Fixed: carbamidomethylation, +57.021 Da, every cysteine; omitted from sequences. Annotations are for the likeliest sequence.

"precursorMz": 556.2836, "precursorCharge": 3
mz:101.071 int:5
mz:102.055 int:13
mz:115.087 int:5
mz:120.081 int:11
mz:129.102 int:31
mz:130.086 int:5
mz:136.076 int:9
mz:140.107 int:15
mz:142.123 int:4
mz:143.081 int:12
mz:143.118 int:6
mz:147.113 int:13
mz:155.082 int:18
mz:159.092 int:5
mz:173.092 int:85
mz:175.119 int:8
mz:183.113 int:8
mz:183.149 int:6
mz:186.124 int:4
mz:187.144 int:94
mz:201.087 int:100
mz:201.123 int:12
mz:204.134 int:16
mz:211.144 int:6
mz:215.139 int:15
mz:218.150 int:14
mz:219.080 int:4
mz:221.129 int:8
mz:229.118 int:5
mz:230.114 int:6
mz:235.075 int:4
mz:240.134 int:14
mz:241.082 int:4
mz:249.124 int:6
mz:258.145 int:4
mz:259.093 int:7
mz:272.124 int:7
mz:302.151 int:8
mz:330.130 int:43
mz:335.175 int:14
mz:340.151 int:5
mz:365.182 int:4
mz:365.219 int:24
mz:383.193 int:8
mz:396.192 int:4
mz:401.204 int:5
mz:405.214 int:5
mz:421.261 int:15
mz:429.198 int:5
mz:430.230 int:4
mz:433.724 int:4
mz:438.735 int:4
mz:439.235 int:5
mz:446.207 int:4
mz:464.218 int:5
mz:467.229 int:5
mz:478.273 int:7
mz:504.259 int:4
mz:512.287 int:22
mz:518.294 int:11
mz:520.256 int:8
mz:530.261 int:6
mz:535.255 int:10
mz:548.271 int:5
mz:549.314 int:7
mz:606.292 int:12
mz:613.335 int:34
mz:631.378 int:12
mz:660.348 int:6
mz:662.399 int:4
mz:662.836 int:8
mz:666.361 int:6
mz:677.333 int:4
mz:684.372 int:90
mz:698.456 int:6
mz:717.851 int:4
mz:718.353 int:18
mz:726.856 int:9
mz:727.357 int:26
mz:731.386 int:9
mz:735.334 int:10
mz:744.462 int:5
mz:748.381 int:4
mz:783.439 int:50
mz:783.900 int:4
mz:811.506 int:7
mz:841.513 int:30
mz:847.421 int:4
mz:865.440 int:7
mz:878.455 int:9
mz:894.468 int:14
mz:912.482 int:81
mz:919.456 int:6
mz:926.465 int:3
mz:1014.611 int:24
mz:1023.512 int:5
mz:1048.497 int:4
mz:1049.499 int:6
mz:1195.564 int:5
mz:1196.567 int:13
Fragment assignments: 102.055 immonium E, 120.081 immonium F, 129.102 y1-H2O, 130.086 y1-NH3, 147.113 y1, 186.124 y2-H2O, 187.144 a2, 204.134 y2, 215.139 b2, 335.175 y3, 446.207 y4-H2O, 464.218 y4, 535.255 y5, 606.292 y6, 717.851 y12-H2O 2+, 726.856 y12 2+, 735.334 y7, 748.381 b6, 919.456 y8, 1048.497 y9, 1195.564 y10
Peptide candidates:
  TIEKFEK[+56.0262]EAAEMGK: 75%
Measured neutral mass: 1665.829 Da

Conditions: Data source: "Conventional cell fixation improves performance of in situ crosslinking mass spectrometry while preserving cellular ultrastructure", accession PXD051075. Species in the dataset: Escherichia coli and Homo sapiens. Sample details: strain: A549; material: cells; treatment: no fixation; dose: 1 mM labeling reagent; time: 30 min labeling; medium: Ham's F-12K with 10% FBS. Enzymatic digestion was performed using trypsin. These are HCD spectra acquired on Orbitrap Eclipse.